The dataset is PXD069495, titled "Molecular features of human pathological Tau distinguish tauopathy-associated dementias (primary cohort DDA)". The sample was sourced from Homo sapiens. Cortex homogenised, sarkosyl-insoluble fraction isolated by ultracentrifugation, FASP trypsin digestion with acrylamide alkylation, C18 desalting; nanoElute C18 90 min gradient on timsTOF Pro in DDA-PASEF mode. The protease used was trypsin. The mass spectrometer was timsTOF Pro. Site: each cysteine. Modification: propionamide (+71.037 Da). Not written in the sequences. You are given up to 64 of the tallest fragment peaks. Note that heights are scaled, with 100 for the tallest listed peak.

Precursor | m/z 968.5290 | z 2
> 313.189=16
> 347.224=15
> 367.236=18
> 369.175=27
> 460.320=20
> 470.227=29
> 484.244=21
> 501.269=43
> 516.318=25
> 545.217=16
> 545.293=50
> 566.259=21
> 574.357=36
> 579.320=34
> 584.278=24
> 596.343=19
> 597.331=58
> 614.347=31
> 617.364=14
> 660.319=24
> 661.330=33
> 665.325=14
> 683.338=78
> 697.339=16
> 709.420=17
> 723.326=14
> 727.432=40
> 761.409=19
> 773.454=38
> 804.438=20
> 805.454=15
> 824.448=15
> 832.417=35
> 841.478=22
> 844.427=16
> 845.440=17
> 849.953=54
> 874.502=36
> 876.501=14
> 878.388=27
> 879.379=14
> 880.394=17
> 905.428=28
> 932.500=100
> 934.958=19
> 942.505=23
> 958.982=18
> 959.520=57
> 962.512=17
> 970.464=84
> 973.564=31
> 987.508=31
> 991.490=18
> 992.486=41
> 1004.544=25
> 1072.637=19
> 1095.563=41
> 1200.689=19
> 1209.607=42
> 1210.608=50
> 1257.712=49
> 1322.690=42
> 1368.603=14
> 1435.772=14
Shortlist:
  QIASTLLNYGAETNIVTK (prob. 99%)
Mods: none
Explained intensity: 41%
Cleavages seen: 10 of 17
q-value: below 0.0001
Taxon: Homo sapiens
Observed mass: 1935.043 Da
Cleavage: one end was not made by the enzyme
Peaks accounted for: y9 932.500 | b6-NH3 597.331 | precursor-H2O 2+ 959.520 | y11 M+1 1210.608 | b5 501.269 | y12 1322.690 | y11 1209.607 | y10 1095.563 | b7 727.432 | y5 574.357 | b6 614.347 | b9-NH3 987.508 | b9 1004.544 | b8 841.478 | b5-NH3 484.244 | y7 804.438 | y4 460.320 | b6-H2O 596.343 | b7-H2O 709.420 | b3 313.189 | b8-NH3 824.448 | y3 347.224 | y13 1435.772